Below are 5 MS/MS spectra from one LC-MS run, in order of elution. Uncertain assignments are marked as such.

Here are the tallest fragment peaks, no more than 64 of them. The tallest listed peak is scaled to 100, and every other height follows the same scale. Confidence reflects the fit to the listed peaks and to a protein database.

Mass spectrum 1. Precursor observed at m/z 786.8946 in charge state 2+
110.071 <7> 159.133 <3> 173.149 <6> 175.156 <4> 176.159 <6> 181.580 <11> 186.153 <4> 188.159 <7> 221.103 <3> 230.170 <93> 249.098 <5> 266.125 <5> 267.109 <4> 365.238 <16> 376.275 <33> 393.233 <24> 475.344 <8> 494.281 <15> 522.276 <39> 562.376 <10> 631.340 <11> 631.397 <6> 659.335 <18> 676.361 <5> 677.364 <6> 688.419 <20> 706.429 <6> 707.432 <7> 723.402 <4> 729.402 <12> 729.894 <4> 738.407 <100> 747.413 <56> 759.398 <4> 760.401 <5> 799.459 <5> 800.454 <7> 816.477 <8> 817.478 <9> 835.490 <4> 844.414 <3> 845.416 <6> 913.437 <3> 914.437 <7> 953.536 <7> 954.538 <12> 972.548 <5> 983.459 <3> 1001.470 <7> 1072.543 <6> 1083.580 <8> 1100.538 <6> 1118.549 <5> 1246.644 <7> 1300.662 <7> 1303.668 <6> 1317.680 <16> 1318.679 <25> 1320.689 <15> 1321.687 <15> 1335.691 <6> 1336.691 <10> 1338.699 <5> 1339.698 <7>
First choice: [TMT6plex]-YEHQGS[Phospho]SVK[TMT6plex] 0.95
Mass error: -0.3 ppm | Taxon: Plasmodium falciparum | Measured neutral mass: 1571.775 Da
Fragment assignments:
110.071 <7> [Imm-H] 159.133 <3> [none] 173.149 <6> [none] 175.156 <4> [none] 176.159 <6> [none] 181.580 <11> [none] 186.153 <4> [none] 188.159 <7> [none] 221.103 <3> [none] 230.170 <93> [whole tag] 249.098 <5> [none] 266.125 <5> [none] 267.109 <4> [none] 365.238 <16> [a1] 376.275 <33> [y1] 393.233 <24> [b1] 475.344 <8> [y2] 494.281 <15> [a2] 522.276 <39> [b2] 562.376 <10> [y3] 631.340 <11> [a3] 631.397 <6> [y4-H3PO4] 659.335 <18> [b3] 676.361 <5> [none] 677.364 <6> [none] 688.419 <20> [y5-H3PO4] 706.429 <6> [none] 707.432 <7> [none] 723.402 <4> [none] 729.402 <12> [none] 729.894 <4> [none] 738.407 <100> [none] 747.413 <56> [none] 759.398 <4> [none] 760.401 <5> [none] 799.459 <5> [none] 800.454 <7> [none] 816.477 <8> [y6-H3PO4] 817.478 <9> [none] 835.490 <4> [none] 844.414 <3> [b5] 845.416 <6> [none] 913.437 <3> [b6-H3PO4] 914.437 <7> [none] 953.536 <7> [y7-H3PO4] 954.538 <12> [none] 972.548 <5> [none] 983.459 <3> [none] 1001.470 <7> [none] 1072.543 <6> [none] 1083.580 <8> [none] 1100.538 <6> [none] 1118.549 <5> [none] 1246.644 <7> [none] 1300.662 <7> [none] 1303.668 <6> [none] 1317.680 <16> [none] 1318.679 <25> [none] 1320.689 <15> [none] 1321.687 <15> [none] 1335.691 <6> [none] 1336.691 <10> [none] 1338.699 <5> [none] 1339.698 <7> [none]

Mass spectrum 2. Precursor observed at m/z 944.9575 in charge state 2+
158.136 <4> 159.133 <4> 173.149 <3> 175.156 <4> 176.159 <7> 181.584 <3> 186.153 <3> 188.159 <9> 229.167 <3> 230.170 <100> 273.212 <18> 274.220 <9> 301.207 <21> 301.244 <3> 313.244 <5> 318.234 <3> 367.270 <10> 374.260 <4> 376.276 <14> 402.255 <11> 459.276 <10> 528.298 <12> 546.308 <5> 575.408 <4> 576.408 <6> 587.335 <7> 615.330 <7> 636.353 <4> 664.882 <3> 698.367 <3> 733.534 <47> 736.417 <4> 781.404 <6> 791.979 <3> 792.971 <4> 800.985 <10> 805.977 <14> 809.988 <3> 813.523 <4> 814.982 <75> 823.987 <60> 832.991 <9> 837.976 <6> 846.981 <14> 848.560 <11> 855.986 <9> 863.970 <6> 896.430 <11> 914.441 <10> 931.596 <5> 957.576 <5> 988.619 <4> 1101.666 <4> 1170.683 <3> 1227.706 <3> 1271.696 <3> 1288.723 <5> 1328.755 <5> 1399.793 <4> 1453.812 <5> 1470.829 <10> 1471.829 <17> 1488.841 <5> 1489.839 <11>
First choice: [TMT6plex]-ATGSS[Phospho]M[Oxidation]T[Phospho]DK[TMT6plex]K[TMT6plex] 0.90; [TMT6plex]-ATGS[Phospho]SM[Oxidation]T[Phospho]DK[TMT6plex]K[TMT6plex] 0.10
The doubt is over which residue is modified.
Mass error: -1.0 ppm | Taxon: Plasmodium falciparum | Measured neutral mass: 1887.900 Da
Fragment assignments under the best match:
158.136 <4> [none] 159.133 <4> [none] 173.149 <3> [none] 175.156 <4> [none] 176.159 <7> [none] 181.584 <3> [none] 186.153 <3> [none] 188.159 <9> [none] 229.167 <3> [none] 230.170 <100> [whole tag] 273.212 <18> [a1] 274.220 <9> [none] 301.207 <21> [b1] 301.244 <3> [none] 313.244 <5> [none] 318.234 <3> [none] 367.270 <10> [none] 374.260 <4> [a2] 376.276 <14> [y1] 402.255 <11> [b2] 459.276 <10> [b3] 528.298 <12> [b4-H2O] 546.308 <5> [b4] 575.408 <4> [none] 576.408 <6> [none] 587.335 <7> [none] 615.330 <7> [b5-H3PO4] 636.353 <4> [none] 664.882 <3> [none] 698.367 <3> [none] 733.534 <47> [y2] 736.417 <4> [none] 781.404 <6> [none] 791.979 <3> [none] 792.971 <4> [none] 800.985 <10> [none] 805.977 <14> [none] 809.988 <3> [none] 813.523 <4> [none] 814.982 <75> [none] 823.987 <60> [none] 832.991 <9> [none] 837.976 <6> [none] 846.981 <14> [none] 848.560 <11> [y3] 855.986 <9> [none] 863.970 <6> [none] 896.430 <11> [none] 914.441 <10> [none] 931.596 <5> [y4-H3PO4] 957.576 <5> [none] 988.619 <4> [none] 1101.666 <4> [none] 1170.683 <3> [none] 1227.706 <3> [none] 1271.696 <3> [none] 1288.723 <5> [none] 1328.755 <5> [none] 1399.793 <4> [none] 1453.812 <5> [none] 1470.829 <10> [none] 1471.829 <17> [none] 1488.841 <5> [none] 1489.839 <11> [none]

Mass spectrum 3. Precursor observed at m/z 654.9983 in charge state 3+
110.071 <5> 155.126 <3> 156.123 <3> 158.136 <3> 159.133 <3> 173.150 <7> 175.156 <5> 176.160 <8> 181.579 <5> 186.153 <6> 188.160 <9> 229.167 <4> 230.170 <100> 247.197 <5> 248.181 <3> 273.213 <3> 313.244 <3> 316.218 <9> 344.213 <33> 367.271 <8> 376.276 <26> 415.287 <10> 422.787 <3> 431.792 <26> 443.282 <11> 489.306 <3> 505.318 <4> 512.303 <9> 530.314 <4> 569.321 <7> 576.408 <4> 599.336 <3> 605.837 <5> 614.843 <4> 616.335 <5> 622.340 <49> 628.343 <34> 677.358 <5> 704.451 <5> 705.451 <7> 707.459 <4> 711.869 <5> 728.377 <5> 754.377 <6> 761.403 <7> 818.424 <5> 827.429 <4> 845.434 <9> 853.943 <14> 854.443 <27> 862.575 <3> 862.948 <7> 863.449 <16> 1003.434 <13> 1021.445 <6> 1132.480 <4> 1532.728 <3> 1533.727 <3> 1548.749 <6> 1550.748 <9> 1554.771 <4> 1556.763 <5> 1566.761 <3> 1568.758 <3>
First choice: [TMT6plex]-NVS[Phospho]SEC[Carbamidomethyl]DEK[TMT6plex]K[TMT6plex] 0.60; [TMT6plex]-NVSS[Phospho]EC[Carbamidomethyl]DEK[TMT6plex]K[TMT6plex] 0.40
The doubt is over which residue is modified.
Taxon: Plasmodium falciparum | Measured neutral mass: 1961.973 Da
Fragment assignments under the best match:
110.071 <5> [none] 155.126 <3> [none] 156.123 <3> [none] 158.136 <3> [none] 159.133 <3> [none] 173.150 <7> [none] 175.156 <5> [none] 176.160 <8> [none] 181.579 <5> [none] 186.153 <6> [none] 188.160 <9> [none] 229.167 <4> [none] 230.170 <100> [whole tag] 247.197 <5> [none] 248.181 <3> [none] 273.213 <3> [none] 313.244 <3> [none] 316.218 <9> [a1] 344.213 <33> [b1] 367.271 <8> [y2^2] 376.276 <26> [y1] 415.287 <10> [a2] 422.787 <3> [y3-H2O^2] 431.792 <26> [y3^2] 443.282 <11> [b2] 489.306 <3> [y4^2] 505.318 <4> [none] 512.303 <9> [b3-H3PO4] 530.314 <4> [none] 569.321 <7> [y5^2] 576.408 <4> [none] 599.336 <3> [b4-H3PO4] 605.837 <5> [none] 614.843 <4> [none] 616.335 <5> [none] 622.340 <49> [precursor-H3PO4^3] 628.343 <34> [none] 677.358 <5> [y7^2] 704.451 <5> [none] 705.451 <7> [none] 707.459 <4> [none] 711.869 <5> [y8-H3PO4^2] 728.377 <5> [b5-H3PO4] 754.377 <6> [none] 761.403 <7> [y9-H3PO4^2] 818.424 <5> [none] 827.429 <4> [none] 845.434 <9> [none] 853.943 <14> [none] 854.443 <27> [none] 862.575 <3> [y3] 862.948 <7> [none] 863.449 <16> [none] 1003.434 <13> [b7-H3PO4] 1021.445 <6> [none] 1132.480 <4> [b8-H3PO4] 1532.728 <3> [none] 1533.727 <3> [none] 1548.749 <6> [none] 1550.748 <9> [none] 1554.771 <4> [none] 1556.763 <5> [none] 1566.761 <3> [none] 1568.758 <3> [none]

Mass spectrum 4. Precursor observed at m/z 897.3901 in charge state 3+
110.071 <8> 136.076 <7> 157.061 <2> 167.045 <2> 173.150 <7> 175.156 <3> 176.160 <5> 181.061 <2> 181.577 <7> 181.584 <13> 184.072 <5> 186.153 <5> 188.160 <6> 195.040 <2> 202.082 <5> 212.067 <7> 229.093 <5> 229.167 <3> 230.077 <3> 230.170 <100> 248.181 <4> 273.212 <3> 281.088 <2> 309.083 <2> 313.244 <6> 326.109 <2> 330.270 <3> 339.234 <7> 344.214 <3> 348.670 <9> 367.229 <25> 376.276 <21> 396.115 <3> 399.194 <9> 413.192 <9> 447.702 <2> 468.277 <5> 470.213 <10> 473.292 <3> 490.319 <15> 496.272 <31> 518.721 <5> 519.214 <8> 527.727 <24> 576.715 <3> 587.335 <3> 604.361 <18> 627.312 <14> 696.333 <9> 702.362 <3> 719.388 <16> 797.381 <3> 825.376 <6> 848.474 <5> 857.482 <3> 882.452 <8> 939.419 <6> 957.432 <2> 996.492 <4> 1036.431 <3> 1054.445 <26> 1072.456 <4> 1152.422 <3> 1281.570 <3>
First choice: [TMT6plex]-HEMS[Phospho]ENDINSNNNYDNNK[TMT6plex] 0.99
Mass error: +0.1 ppm | Taxon: Plasmodium falciparum | Measured neutral mass: 2689.148 Da
Fragment assignments:
110.071 <8> [Imm-H] 136.076 <7> [Imm-Y] 157.061 <2> [none] 167.045 <2> [none] 173.150 <7> [none] 175.156 <3> [none] 176.160 <5> [none] 181.061 <2> [none] 181.577 <7> [none] 181.584 <13> [none] 184.072 <5> [int(NS-H2O)] 186.153 <5> [none] 188.160 <6> [none] 195.040 <2> [none] 202.082 <5> [int(NS)] 212.067 <7> [none] 229.093 <5> [int(NN)] 229.167 <3> [none] 230.077 <3> [int(ND)] 230.170 <100> [whole tag] 248.181 <4> [none] 273.212 <3> [none] 281.088 <2> [none] 309.083 <2> [none] 313.244 <6> [none] 326.109 <2> [none] 330.270 <3> [none] 339.234 <7> [a1] 344.214 <3> [none] 348.670 <9> [b4-H3PO4^2] 367.229 <25> [b1] 376.276 <21> [y1] 396.115 <3> [none] 399.194 <9> [none] 413.192 <9> [b5-H3PO4^2] 447.702 <2> [none] 468.277 <5> [a2] 470.213 <10> [b6-H3PO4^2] 473.292 <3> [y2-NH3] 490.319 <15> [y2] 496.272 <31> [b2] 518.721 <5> [none] 519.214 <8> [none] 527.727 <24> [b7-H3PO4^2] 576.715 <3> [b7^2] 587.335 <3> [y3-NH3] 604.361 <18> [y3] 627.312 <14> [b3] 696.333 <9> [b4-H3PO4] 702.362 <3> [y4-NH3] 719.388 <16> [y4] 797.381 <3> [none] 825.376 <6> [b5-H3PO4] 848.474 <5> [none] 857.482 <3> [none] 882.452 <8> [y5] 939.419 <6> [b6-H3PO4] 957.432 <2> [none] 996.492 <4> [y6] 1036.431 <3> [none] 1054.445 <26> [b7-H3PO4] 1072.456 <4> [none] 1152.422 <3> [b7] 1281.570 <3> [b9-H3PO4]

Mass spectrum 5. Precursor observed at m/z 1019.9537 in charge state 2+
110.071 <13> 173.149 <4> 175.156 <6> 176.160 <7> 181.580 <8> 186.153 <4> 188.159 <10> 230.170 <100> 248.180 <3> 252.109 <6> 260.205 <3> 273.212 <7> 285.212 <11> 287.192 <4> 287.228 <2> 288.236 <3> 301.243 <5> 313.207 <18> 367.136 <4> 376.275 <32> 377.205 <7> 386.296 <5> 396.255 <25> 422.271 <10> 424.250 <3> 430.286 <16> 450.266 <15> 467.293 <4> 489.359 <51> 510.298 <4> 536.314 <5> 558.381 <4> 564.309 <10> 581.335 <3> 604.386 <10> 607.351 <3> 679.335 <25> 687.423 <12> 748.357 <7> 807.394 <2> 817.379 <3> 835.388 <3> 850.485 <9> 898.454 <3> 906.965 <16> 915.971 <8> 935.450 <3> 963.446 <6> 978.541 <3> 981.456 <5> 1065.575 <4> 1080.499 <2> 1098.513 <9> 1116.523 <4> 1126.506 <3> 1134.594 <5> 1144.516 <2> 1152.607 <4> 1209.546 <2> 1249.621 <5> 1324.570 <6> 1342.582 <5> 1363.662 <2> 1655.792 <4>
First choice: [TMT6plex]-M[Oxidation]HNDSSQY[Phospho]M[Oxidation]DLK[TMT6plex] 0.55; [TMT6plex]-M[Oxidation]HNDSS[Phospho]QYM[Oxidation]DLK[TMT6plex] 0.25; [TMT6plex]-M[Oxidation]HNDS[Phospho]SQYM[Oxidation]DLK[TMT6plex] 0.10
The doubt is over which residue is modified.
Taxon: Plasmodium falciparum | Measured neutral mass: 2037.893 Da
Fragment assignments under the best match:
110.071 <13> [Imm-H] 173.149 <4> [none] 175.156 <6> [none] 176.160 <7> [none] 181.580 <8> [none] 186.153 <4> [none] 188.159 <10> [none] 230.170 <100> [whole tag] 248.180 <3> [none] 252.109 <6> [none] 260.205 <3> [none] 273.212 <7> [none] 285.212 <11> [none] 287.192 <4> [none] 287.228 <2> [none] 288.236 <3> [none] 301.243 <5> [none] 313.207 <18> [none] 367.136 <4> [none] 376.275 <32> [y1] 377.205 <7> [b1] 386.296 <5> [none] 396.255 <25> [none] 422.271 <10> [none] 424.250 <3> [none] 430.286 <16> [none] 450.266 <15> [b2-CH4SO] 467.293 <4> [none] 489.359 <51> [y2] 510.298 <4> [none] 536.314 <5> [none] 558.381 <4> [none] 564.309 <10> [b3-CH4SO] 581.335 <3> [none] 604.386 <10> [y3] 607.351 <3> [none] 679.335 <25> [b4-CH4SO] 687.423 <12> [y4-CH4SO] 748.357 <7> [none] 807.394 <2> [none] 817.379 <3> [none] 835.388 <3> [none] 850.485 <9> [none] 898.454 <3> [none] 906.965 <16> [none] 915.971 <8> [none] 935.450 <3> [none] 963.446 <6> [none] 978.541 <3> [none] 981.456 <5> [b7-CH4SO] 1065.575 <4> [none] 1080.499 <2> [none] 1098.513 <9> [none] 1116.523 <4> [none] 1126.506 <3> [none] 1134.594 <5> [none] 1144.516 <2> [none] 1152.607 <4> [none] 1209.546 <2> [y7] 1249.621 <5> [none] 1324.570 <6> [none] 1342.582 <5> [none] 1363.662 <2> [none] 1655.792 <4> [none]

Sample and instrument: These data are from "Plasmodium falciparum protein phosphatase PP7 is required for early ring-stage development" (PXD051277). The origin of the sample is Plasmodium falciparum 3D7. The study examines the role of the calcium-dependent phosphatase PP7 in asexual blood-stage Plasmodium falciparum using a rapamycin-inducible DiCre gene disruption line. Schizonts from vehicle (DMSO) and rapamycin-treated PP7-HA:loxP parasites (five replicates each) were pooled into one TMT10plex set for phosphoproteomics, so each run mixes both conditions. Recorded for this sample: strain: 3D7 DiCre PP7-HA:loxP; material: schizonts (saponin-lysed parasite pellet); medium: RPMI 1640 with Albumax II in human erythrocytes; extract: SMOAC phosphopeptide enrichment, basic reversed-phase fractionation; tmt channels: vehicle (DMSO) vs rapamycin-induced PP7 disruption, 5 each; fraction: fraction 4. The digesting enzyme was trypsin. Instrument: Orbitrap Eclipse (fragmentation by HCD).